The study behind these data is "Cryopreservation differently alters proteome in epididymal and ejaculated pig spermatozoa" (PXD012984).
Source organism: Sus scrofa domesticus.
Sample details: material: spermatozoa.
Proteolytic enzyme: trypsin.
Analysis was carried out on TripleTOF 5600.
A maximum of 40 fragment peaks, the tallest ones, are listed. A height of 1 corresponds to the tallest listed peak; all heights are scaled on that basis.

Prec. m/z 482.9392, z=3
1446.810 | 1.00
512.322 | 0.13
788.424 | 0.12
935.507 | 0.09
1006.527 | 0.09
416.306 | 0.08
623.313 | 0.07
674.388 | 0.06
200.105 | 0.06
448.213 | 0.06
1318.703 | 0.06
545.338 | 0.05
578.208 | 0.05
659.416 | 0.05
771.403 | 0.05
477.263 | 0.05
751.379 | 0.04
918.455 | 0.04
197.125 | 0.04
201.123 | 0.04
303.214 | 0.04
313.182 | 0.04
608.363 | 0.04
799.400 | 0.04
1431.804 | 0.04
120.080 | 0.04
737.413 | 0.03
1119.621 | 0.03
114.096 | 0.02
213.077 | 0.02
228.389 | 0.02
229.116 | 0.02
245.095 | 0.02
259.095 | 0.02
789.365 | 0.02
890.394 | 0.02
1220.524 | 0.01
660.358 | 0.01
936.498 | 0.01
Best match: KAQIAFNEELKR
Confidence: almost certain
Not ruled out: none found
Theoretical neutral mass: 1445.7991 Da
Mass error: -2.3 ppm
Bonds covered: 9 of 11
Source protein: Cilia- and flagella-associated protein 53 (MBD1, A0A8D0XGU0)
Precursor neutral mass: 1445.796 Da
Peaks accounted for:
- 120.08: imm. F
- 303.21: y2
- 416.31: y3
- 477.26: parent-NH3^3
- 512.32: b5
- 545.34: y4
- 674.39: y5
- 771.40: y6-NH3
- 788.42: y6
- 918.46: y7-NH3
- 935.51: y7
- 1006.53: y8
- 1119.62: y9
- 1318.70: y11
- 1446.81: parent